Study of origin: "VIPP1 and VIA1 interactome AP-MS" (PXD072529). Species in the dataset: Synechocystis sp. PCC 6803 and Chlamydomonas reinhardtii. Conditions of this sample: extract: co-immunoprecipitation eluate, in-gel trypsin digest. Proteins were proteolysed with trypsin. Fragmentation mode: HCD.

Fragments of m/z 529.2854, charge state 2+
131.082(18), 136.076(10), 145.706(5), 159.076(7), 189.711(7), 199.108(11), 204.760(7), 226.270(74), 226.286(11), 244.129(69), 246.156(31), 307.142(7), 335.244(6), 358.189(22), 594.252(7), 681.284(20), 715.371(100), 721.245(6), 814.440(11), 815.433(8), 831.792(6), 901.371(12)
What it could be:
1) SGVVPEKDAR	90%
Molecular formula: C44H76N14O16; Monoisotopic mass: 1056.5564 Da; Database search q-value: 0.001; Stretches of unproven order: S1-V3, P5-D8, A9-R10
Fragment ions:
- 246.156: y(2)
- 715.371: y(6)
- 358.189: y(6)++
- 814.440: y(7)
- 244.129: b(3)